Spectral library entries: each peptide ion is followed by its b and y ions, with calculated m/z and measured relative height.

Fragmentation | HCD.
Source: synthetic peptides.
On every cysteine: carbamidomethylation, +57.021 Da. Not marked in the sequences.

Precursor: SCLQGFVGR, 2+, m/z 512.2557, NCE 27
175.119	36	y1
232.140	186	y2
248.070	999	b2
331.209	120	y3
361.154	233	b3
388.724	58	y7²⁺
468.740	84	y8²⁺
478.277	104	y4
489.213	58	b4
535.299	989	y5
546.234	21	b5
663.357	898	y6
693.302	17	b6
776.441	973	y7
792.371	11	b7
936.472	7	y8

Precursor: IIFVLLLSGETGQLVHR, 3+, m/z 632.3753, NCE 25
175.119	48	y1
227.175	211	b2
374.244	42	b3
473.312	106	b4
542.281	61	y10²⁺
598.823	105	y11²⁺
655.365	178	y12²⁺
711.907	276	y13²⁺
761.441	165	y14²⁺
834.975	999	y15²⁺
891.517	44	y16²⁺
1083.554	42	y10
1196.638	37	y11

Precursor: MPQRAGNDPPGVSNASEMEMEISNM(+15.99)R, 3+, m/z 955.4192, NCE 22
175.119	37	y1
322.154	44	y2
435.698	22	b8²⁺
436.197	153	y3
484.224	23	b9²⁺
513.260	29	b4
523.229	465	y4
532.751	27	b10²⁺
561.261	82	b11²⁺
578.743	28	y9²⁺
584.297	40	b5
610.796	178	b12²⁺
636.313	213	y5
654.312	24	b13²⁺
711.333	57	b14²⁺
746.852	255	b15²⁺
755.362	61	b7
765.356	232	y6
790.368	80	b16²⁺
822.837	31	y14²⁺
854.889	192	b17²⁺
870.389	999	b8
872.371	161	y15²⁺
896.396	280	y7
920.409	134	b18²⁺
949.408	110	y17²⁺
967.441	69	b9
984.931	150	b19²⁺
997.934	608	y18²⁺
1025.439	206	y8
1050.451	73	b20²⁺
1114.972	104	b21²⁺
1121.516	42	b11
1156.479	175	y9
1171.514	49	b22²⁺
1220.584	112	b12
1285.522	106	y10
1307.616	30	b13
1372.554	161	y11
1443.591	55	y12
1644.666	53	y14

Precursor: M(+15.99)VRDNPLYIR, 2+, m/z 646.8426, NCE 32
175.119	999	y1
247.111	59	b2
288.203	224	y2
365.171	74	b6²⁺
451.266	155	y3
518.239	233	b4
573.325	230	y9²⁺
632.282	270	b5
661.403	484	y5
775.446	596	y6
842.419	328	b7
890.473	288	y7
1005.482	273	b8

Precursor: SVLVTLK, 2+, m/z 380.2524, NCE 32
147.113	811	y1
187.108	649	b2
260.197	702	y2
300.192	55	b3
361.245	999	y3
399.260	23	b4
460.313	370	y4
500.308	26	b5
573.397	771	y5
672.465	18	y6

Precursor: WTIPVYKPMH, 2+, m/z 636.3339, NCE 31
156.077	770	y1
287.117	20	y2
288.134	420	b2
384.170	440	y3
387.702	15	y6²⁺
401.218	29	b3
436.228	546	y7²⁺
492.770	115	y8²⁺
493.279	59	b8²⁺
512.265	112	y4
675.328	173	y5
774.397	70	y6
871.449	999	y7
984.534	82	y8
985.551	39	b8
1085.581	46	y9